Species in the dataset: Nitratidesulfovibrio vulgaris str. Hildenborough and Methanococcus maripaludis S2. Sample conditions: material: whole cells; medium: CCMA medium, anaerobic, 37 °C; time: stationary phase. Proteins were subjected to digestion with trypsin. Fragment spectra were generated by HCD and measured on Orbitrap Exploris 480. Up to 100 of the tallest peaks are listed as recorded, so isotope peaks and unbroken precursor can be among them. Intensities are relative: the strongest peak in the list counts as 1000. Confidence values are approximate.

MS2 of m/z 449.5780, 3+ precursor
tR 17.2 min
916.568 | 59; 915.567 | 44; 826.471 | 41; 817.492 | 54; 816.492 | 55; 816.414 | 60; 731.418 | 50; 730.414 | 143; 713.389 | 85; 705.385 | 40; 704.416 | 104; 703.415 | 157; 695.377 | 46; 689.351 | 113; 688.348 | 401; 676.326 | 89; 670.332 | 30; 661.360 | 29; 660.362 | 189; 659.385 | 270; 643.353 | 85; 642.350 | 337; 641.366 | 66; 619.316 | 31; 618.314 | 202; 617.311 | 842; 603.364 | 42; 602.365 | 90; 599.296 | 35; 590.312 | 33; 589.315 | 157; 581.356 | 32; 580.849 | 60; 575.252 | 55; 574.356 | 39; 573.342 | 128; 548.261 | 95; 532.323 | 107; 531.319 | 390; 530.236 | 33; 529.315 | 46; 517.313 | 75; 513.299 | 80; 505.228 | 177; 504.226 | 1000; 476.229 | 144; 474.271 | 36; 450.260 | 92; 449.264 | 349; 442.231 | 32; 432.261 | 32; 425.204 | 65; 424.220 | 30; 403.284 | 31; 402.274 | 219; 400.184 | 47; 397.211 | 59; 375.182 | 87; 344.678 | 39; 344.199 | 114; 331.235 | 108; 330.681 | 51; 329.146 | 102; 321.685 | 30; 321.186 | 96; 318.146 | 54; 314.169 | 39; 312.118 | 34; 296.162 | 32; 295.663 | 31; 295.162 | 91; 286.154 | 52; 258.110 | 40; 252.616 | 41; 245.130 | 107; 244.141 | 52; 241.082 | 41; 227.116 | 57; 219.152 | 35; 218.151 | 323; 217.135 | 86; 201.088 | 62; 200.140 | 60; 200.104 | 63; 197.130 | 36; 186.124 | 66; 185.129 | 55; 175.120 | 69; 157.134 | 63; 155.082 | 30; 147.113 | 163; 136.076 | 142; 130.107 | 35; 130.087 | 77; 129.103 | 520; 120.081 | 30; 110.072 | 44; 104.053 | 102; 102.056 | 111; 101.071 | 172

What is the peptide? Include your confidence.
SRMELAQEAIAK (confidence 99%)

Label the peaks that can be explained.
101.071 imm Q, 102.056 imm E, 104.053 imm M, 129.103 y1-H2O, 130.087 y1-NH3, 130.107 y1-H2O 13C, 147.113 y1, 157.134 internal LA-CO, 185.129 internal LA, 200.104 internal AQ, 200.140 y2-H2O, 201.088 internal EA, 218.151 y2, 219.152 y2 13C, 227.116 b2-NH3, 244.141 b2, 252.616 b4++, 258.110 internal QE, 321.186 y6-H2O++, 321.685 y6-H2O++ 13C, 329.146 internal AQE, 331.235 y3, 344.678 b6++, 375.182 b3, 400.184 internal AQEA, 402.274 y4, 442.231 internal ELAQ, 476.229 a4, 504.226 b4, 505.228 b4 13C, 513.299 y5-H2O, 531.319 y5, 532.323 y5 13C, 589.315 a5, 599.296 b5-H2O, 617.311 b5, 618.314 b5 13C, 619.316 b5 13C2, 641.366 y6-H2O, 642.350 y6-NH3, 643.353 y6-NH3 13C, 670.332 b6-H2O, 688.348 b6, 689.351 b6 13C, 713.389 y7-NH3, 730.414 y7, 731.418 y7 13C, 816.414 b7, 826.471 y8-NH3